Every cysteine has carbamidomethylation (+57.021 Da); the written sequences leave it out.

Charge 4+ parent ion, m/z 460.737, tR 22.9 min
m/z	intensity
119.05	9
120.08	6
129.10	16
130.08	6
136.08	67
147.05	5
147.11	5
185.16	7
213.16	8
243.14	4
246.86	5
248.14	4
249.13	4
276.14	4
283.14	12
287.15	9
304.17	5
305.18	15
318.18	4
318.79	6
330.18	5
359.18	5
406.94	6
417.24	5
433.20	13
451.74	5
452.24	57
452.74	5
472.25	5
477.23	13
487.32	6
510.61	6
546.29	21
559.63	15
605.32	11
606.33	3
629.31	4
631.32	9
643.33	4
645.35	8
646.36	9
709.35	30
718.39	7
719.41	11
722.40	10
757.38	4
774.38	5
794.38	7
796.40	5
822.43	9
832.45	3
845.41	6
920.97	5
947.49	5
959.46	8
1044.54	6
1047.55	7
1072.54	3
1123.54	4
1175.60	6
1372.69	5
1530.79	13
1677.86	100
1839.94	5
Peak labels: 147.11: y1 | 305.18: y3 | 477.23: y5 | 605.32: y6 | 832.45: y8 | 947.49: y9 | 1175.60: y11 | 510.61: y14^3 | 559.63: y15^3 | 794.38: b6 | 130.08: y1-NH3 | 546.29: b4-H2O | 283.14: a2 | 120.08: imm(F) | 136.08: imm(Y)
Likeliest peptide: YFRPTEVDNLKGDASK
How sure: 99%
Mods: none
Chemical formula: C81H126N22O27
Matched intensity: 29%
Backbone bonds with an ion: 10 of 15
Precursor neutral mass: 1838.919 Da
Order taken from the database: R3-T5, N9-L10, G12-D13, A14-S15

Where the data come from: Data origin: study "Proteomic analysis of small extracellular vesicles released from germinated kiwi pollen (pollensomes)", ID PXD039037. Sample from Actinidia chinensis. Conditions of this sample: material: extracellular vesicles from pollen; treatment: germinated pollen; medium: germination medium (10% sucrose, boric acid, calcium nitrate). The proteins had been digested by trypsin. For these measurements the instrument was TripleTOF 6600.